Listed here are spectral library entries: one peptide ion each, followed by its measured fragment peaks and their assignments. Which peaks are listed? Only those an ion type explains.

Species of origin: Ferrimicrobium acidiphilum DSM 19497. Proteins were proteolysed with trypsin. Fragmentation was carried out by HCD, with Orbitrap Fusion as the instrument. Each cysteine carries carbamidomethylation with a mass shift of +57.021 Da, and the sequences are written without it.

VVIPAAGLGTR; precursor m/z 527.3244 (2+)
141.102  27 [int PA-CO]
169.097  46 [int PA]
171.149  156 [a(2)]
175.119  11 [y(1)]
199.144  387 [b(2)]
240.134  20 [int PAA]
312.228  38 [b(3)]
333.187  16 [y(3)]
371.715  468 [y(8)^2+]
410.238  10 [int PAAGL]
428.256  96 [y(9)^2+]
503.294  48 [y(5)]
574.331  119 [y(6)]
645.368  119 [y(7)]
725.396  19 [y(8)-NH3]
742.421  1000 [y(8)]
855.504  156 [y(9)]
Assignment confidence: near certain, 99%

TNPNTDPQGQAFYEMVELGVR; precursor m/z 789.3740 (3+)
175.119  149 [y(1)]
186.087  100 [int QG]
216.099  230 [b(2)]
226.120  122 [int PQ]
274.188  91 [y(2)]
293.115  151 [int YE]
313.150  126 [b(3)]
331.209  413 [y(3)]
410.166  86 [b(4)-NH3]
411.200  124 [int PQGQ]
428.179  417 [int PNTD]
444.295  371 [y(4)]
528.240  137 [b(5)]
573.338  698 [y(5)]
643.272  299 [b(6)]
672.408  636 [y(6)]
803.447  832 [y(7)]
862.441  306 [y(15)^2+]
868.376  165 [b(8)]
925.401  103 [b(9)]
932.489  985 [y(8)]
1053.456  179 [b(10)]
1076.009  240 [y(19)^2+]
1077.541  91 [y(9)-H2O]
1095.555  1000 [y(9)]
1124.500  403 [b(11)]
1242.624  687 [y(10)]
1271.566  206 [b(12)]
1272.576  209 [b(12) iso1]
1313.653  359 [y(11)]
1498.736  142 [y(13)]
Assignment confidence: near certain, 99%